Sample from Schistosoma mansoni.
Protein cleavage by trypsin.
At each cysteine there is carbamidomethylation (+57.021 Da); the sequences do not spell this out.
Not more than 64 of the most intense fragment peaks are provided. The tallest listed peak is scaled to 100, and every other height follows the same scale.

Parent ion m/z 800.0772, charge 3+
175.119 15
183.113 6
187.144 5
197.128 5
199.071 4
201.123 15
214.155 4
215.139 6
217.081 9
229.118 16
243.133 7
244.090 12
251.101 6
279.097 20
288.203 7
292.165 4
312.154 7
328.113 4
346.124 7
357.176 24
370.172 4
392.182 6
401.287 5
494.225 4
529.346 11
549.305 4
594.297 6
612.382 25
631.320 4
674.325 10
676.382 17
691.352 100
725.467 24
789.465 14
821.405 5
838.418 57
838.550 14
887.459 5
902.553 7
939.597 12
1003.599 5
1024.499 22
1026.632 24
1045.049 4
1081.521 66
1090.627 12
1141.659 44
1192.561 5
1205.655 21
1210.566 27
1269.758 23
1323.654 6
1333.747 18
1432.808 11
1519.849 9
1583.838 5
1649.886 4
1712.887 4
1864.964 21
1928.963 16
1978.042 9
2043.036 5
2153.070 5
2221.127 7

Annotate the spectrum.
- y(1), 175.119
- y(2), 288.203
- y(3), 401.287
- y(4), 529.346
- y(5), 676.382
- y(6), 789.465
- y(7), 902.553
- y(8), 1003.599
- y(9), 1090.627
- y(10), 1205.655
- y(11), 1333.747
- y(13), 1583.838
- y(14), 1712.887
- y(16), 1928.963
- b(2), 229.118
- b(3), 357.176
- y(5)-CH4SO, 612.382
- y(6)-CH4SO, 725.467
- y(7)-CH4SO, 838.550
- y(8)-CH4SO, 939.597
- y(9)-CH4SO, 1026.632
- y(10)-CH4SO, 1141.659
- y(11)-CH4SO, 1269.758
- y(12)-CH4SO, 1432.808
- y(13)-CH4SO, 1519.849
- y(16)-CH4SO, 1864.964
- y(17)-CH4SO, 1978.042
- y(18)-NH3, 2153.070
- y(19)-CH4SO, 2221.127
- a(2), 201.123
- int. SEE-H2O, 328.113
- int. SEE, 346.124
- int. SYKD, 494.225

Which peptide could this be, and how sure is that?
{"LDQLSEESYKDSTLIM(ox)QLLR": 0.99}